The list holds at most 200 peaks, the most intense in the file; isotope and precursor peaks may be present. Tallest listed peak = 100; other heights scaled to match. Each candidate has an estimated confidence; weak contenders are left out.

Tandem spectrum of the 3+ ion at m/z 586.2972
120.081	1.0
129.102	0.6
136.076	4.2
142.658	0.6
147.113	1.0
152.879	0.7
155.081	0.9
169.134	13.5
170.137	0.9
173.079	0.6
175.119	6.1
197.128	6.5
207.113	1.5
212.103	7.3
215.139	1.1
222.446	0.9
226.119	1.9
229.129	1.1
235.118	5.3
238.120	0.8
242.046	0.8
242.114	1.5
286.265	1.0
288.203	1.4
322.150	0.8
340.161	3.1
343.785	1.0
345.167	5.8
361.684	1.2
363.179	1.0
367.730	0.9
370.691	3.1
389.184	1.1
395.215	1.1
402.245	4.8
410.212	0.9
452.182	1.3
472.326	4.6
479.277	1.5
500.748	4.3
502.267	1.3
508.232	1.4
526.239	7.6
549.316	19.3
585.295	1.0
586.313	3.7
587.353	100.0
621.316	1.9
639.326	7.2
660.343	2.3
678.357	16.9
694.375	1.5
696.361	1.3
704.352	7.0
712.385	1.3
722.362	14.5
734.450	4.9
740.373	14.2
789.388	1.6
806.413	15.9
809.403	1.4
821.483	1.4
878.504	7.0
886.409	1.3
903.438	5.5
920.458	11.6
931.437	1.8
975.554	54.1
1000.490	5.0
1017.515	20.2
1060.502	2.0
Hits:
1. HPQYLTPNQEFNIR | 99%
PTMs: none
Chemical formula: C79H117N23O23
Matched intensity: 48%
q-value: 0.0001
Protein match: NFX1-type zinc finger-containing protein 1-like (LOC113498514, A0A7E5W1E6)
Protein's organism: Trichoplusia ni
Observed mass: 1755.870 Da
Stretches of unproven order: H1-P2
Peak labels: imm F at 120.081, imm Y at 136.076, y1 at 175.119, LT-H2O internal at 197.128, PN internal at 212.103, LT internal at 215.139, PQ internal at 226.119, b2 at 235.118, y2 at 288.203, PNQ internal at 340.161, b3-H2O at 345.167, b6-H2O++ at 361.684, b3 at 363.179, b6++ at 370.691, PQY internal at 389.184, y3 at 402.245, b7-H2O++ at 410.212, y8-NH3++ at 500.748, PQYL internal at 502.267, b4-H2O at 508.232, b4 at 526.239, y4 at 549.316, b5-H2O at 621.316, b5 at 639.326, y5-H2O at 660.343, y5 at 678.357, b6-H2O at 722.362, b6 at 740.373, y6-NH3 at 789.388, y6 at 806.413, y7-NH3 at 903.438, y7 at 920.458, y8-NH3 at 1000.490, y8 at 1017.515

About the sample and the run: Species in the dataset: Spodoptera frugiperda and Trichoplusia ni. Recorded for this sample: strain: High Five; material: cells; extract: tryptic peptides, high pH reversed-phase prefractionated; method: MaxQuant Andromeda peak list, HCD FTMS. For digestion, trypsin was used. Fragment peaks have been charge-reduced to 1+ wherever their charge could be determined.